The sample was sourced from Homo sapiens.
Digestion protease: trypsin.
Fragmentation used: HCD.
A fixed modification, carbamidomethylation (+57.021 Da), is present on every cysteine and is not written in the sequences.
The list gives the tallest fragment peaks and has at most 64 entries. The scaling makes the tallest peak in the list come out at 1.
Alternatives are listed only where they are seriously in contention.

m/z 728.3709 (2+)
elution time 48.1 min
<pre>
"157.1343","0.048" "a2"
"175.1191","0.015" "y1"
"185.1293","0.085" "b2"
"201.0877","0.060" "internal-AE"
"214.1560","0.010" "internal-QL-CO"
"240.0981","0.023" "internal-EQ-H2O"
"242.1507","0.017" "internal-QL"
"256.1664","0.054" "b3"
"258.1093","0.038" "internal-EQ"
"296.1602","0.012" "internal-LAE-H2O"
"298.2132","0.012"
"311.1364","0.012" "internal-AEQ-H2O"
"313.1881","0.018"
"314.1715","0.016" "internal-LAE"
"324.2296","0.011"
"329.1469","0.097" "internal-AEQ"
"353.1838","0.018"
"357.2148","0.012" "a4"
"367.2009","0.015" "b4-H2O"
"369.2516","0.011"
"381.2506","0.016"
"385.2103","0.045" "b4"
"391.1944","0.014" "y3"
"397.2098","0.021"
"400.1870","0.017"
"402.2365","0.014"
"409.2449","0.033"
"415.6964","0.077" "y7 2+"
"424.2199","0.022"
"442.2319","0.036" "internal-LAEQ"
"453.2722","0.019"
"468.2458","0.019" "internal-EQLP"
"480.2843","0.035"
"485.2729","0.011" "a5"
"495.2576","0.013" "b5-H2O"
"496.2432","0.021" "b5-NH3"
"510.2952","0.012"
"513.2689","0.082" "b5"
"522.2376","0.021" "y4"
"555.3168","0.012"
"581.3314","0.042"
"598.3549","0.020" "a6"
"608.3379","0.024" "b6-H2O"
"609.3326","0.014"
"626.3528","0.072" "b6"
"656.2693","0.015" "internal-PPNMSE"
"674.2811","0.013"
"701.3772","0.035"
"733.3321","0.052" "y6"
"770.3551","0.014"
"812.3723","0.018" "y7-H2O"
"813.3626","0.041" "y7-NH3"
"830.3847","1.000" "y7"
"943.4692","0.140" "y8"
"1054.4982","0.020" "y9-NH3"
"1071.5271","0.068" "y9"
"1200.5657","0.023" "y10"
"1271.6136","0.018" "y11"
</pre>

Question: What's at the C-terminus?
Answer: Arginine [R].

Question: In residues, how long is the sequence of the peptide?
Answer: The peptide has 13 residues.

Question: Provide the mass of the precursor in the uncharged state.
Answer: Mass (neutral) 1454.727 Da, computed as (m/z − 1.00728) × 2.

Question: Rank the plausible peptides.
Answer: ALAEQLPPNMSER (secure)

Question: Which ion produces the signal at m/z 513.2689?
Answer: That's b5 at m/z 513.2689, in other words the first 5 residues (ALAEQ), charge 1+.

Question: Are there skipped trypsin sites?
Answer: No site was missed.

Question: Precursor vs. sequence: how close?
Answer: The calculated m/z is 728.3667, so the error is +5.8 ppm.

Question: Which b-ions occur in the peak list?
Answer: b2, b3, b4, b5 and b6.